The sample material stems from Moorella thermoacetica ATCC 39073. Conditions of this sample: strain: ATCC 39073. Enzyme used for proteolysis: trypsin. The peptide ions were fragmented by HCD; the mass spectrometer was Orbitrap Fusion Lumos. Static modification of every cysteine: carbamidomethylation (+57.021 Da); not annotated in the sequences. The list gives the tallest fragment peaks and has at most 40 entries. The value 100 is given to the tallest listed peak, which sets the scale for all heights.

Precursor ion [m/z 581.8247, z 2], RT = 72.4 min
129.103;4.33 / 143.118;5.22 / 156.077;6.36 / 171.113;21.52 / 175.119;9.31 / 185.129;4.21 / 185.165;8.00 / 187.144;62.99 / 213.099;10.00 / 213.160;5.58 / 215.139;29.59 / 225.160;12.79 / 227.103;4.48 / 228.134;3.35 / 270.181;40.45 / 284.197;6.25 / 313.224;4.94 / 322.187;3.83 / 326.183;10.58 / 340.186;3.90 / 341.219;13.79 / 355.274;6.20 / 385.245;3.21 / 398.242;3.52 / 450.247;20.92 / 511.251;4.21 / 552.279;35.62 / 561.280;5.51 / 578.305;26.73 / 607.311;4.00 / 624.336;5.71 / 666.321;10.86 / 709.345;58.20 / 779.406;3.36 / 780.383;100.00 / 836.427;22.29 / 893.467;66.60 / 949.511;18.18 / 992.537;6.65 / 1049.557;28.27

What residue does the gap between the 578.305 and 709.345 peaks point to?
The difference is 131.040, which corresponds to methionine (M), residue mass 131.040.

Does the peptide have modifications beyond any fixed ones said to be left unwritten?
No modifications to list.

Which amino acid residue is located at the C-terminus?
Arginine [R].

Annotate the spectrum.
175.119	y1+
322.187	y2+
450.247	y4+
578.305	y5+
709.345	y6+
780.383	y7+
893.467	y8+
992.537	y9+
1049.557	y10+
171.113	b2+
270.181	b3+
561.280	y5-NH3+
143.118	a2+
185.129	int. LA
185.165	int. VL-CO
213.160	int. VL
284.197	int. VLA
341.219	int. GVLA

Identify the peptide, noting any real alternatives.
#1 IGVLAMQGAFR 99%